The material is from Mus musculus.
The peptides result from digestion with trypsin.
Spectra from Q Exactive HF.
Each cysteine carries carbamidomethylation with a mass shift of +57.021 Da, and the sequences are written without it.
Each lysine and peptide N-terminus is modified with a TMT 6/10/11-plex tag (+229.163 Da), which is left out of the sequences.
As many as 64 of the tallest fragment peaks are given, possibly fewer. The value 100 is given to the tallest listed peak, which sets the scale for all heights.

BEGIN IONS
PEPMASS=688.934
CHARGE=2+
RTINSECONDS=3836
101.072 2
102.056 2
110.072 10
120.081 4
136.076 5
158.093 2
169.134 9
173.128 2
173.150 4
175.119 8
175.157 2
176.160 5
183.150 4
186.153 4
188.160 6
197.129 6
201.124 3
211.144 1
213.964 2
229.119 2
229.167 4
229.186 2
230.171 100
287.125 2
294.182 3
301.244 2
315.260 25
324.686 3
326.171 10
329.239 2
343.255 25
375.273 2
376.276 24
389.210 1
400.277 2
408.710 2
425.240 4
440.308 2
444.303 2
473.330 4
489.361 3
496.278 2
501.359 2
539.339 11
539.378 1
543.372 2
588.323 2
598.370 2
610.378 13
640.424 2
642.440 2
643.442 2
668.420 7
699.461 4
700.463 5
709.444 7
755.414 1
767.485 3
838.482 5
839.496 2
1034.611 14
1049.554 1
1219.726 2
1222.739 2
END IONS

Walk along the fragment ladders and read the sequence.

A precursor at m/z 688.934 with charge 2+ means a neutral mass of 1375.853 Da.

y series from the C-terminal end, starting value H2O + H+ (19.018):
y1 376.276: +357.258 = K(+229.16)
y2 539.339: +163.063 = Y
y3 610.378: +71.039 = A
y4 709.444: +99.066 = V
y5 838.482: +129.038 = E
y7 1034.611: +196.129 = possibly P + V
Mass difference, last y ion to MH+: 342.25 = L/I with the terminal +229.16

Here is the b series, read from the N-terminus and starting from a proton (1.007):
b1 343.255: +342.248 = L/I with the terminal +229.16
b2 440.308: +97.053 = P
b3 539.378: +99.070 = V
b4 668.420: +129.042 = E
b5 767.485: +99.065 = V
Subtracting water and the last b ion from MH+: 591.37 = a stretch that the mass alone does not identify

Peptide match LPVEVAYK; calc. mass 1375.848 Da. The masses do not tell L from I, so that choice is not read from the ladders.

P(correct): 99%
Assigned peaks:
E immonium: 102.056
Y immonium: 136.076
intact tag: 230.171
a1: 315.260
int PVE: 326.171
b1: 343.255
y1: 376.276
int PVEV: 425.240
b2: 440.308
int PVEVA: 496.278
y2: 539.339
b3: 539.378
y3: 610.378
a4: 640.424
b4: 668.420
y4: 709.444
b5: 767.485
y5: 838.482
y7: 1034.611